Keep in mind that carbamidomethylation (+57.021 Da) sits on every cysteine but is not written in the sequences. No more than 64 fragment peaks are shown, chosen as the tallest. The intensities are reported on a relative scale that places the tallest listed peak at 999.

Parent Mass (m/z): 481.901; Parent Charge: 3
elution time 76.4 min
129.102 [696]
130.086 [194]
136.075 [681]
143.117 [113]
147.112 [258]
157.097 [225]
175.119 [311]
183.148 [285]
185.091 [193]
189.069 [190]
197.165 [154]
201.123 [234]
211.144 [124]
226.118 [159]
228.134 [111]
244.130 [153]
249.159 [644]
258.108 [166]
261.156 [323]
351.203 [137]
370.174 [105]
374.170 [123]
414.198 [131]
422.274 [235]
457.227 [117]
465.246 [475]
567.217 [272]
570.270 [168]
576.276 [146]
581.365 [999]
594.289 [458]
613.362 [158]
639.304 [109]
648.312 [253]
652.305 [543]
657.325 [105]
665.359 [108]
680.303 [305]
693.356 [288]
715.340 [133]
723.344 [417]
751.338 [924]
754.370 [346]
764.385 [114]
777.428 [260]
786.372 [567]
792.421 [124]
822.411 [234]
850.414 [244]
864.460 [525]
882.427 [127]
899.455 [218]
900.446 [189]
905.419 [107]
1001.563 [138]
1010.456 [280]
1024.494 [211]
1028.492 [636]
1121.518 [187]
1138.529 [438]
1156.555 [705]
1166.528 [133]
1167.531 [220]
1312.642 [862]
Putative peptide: MGVQEIAVEGFNK plus a sodium ion in place of a proton (+21.982 Da), site not determined (90%)
Protein match: Cytosol aminopeptidase (g.23098, A0A1B6G7K8)
Ion assignments:
751.338,b7
1312.642,y12
1156.555,y10
129.102,y1-H2O
1028.492,y9
652.305,a6
465.246,y4
594.289,y5
1138.529,y10-H2O
723.344,a7
261.156,y2
680.303,b6
693.356,y6
567.217,b5
147.112,y1
648.312,y12-NH3++
850.414,b8
822.411,a8
157.097,internal GV
130.086,y1-NH3
189.069,b2
570.270,y10-NH3++
244.130,y2-NH3
576.276,y5-H2O
1166.528,b11-NH3
764.385,y7
228.134,internal VQ

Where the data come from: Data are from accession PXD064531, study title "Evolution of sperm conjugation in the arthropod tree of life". Experimental condition: organism: Cuerna striata; material: spermatostyles (pooled from several males); extract: SDS-PAGE gel slice, in-gel tryptic digest; fraction: gel slice 4. The sample was digested using trypsin. Data acquired on Orbitrap Fusion Lumos.